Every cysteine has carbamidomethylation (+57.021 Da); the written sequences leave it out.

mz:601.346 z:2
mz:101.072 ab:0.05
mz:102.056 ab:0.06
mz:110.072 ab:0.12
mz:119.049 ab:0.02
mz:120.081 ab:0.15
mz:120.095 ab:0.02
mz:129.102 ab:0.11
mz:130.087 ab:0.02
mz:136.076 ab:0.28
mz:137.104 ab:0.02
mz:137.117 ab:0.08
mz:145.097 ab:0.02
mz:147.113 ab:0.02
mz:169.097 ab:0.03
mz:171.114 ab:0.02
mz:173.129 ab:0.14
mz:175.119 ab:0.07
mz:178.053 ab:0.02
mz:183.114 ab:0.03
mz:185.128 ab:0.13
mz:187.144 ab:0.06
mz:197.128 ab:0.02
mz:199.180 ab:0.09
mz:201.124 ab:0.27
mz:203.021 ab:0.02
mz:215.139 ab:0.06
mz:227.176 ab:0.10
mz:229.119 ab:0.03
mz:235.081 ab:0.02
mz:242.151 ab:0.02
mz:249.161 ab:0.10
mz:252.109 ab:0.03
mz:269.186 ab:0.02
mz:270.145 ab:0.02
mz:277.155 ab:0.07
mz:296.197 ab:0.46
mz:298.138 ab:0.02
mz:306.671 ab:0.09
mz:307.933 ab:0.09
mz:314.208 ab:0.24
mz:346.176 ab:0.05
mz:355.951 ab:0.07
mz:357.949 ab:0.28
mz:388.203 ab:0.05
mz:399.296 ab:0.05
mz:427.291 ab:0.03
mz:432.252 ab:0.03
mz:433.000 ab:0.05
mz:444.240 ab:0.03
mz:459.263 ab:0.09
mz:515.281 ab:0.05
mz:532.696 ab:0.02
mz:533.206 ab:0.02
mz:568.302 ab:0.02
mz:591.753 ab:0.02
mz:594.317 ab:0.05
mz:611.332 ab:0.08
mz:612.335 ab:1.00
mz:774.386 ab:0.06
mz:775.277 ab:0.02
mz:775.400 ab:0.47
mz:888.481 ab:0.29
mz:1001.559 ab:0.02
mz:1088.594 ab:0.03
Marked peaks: y1 = 185.128, y2 = 242.151, y4 = 444.240, y5 = 515.281, y6 = 612.335, y6^2 = 306.671, y7 = 775.400, y7^2 = 388.203, y8 = 888.481, y9 = 1001.559, y10 = 1088.594, b2 = 201.124, b3 = 314.208, b4 = 427.291, y6-H2O = 594.317, b2-H2O = 183.114, b3-H2O = 296.197, a2 = 173.129, a4 = 399.296, internal PA = 169.097, internal IL-CO = 199.180, internal IL = 227.176, internal LY-CO = 249.161, internal PAT = 270.145, internal LY = 277.155, imm Y = 136.076
Peptide: LSILYPATTGR[Label:13C(6)15N(4)]
Certainty: 0.99
PTMs: a heavy SILAC label on R11; Chemical formula: C48[13C]6H90N10[15N]4O16; Calculated monoisotopic mass: 1200.6742 Da; Matched intensity: 68%; Bonds covered: 9 of 10; Stretches of unproven order: none

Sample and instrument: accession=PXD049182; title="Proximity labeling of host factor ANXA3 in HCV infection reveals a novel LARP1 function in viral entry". Sample conditions: organism: Homo sapiens; hepatitis C virus; strain: Huh7.5; material: cell lysate streptavidin pull-down; extract: biotinylated proteins, streptavidin enrichment, in-gel trypsin digest. Digestion was done with trypsin. Spectra from Q Exactive, fragmentation method HCD.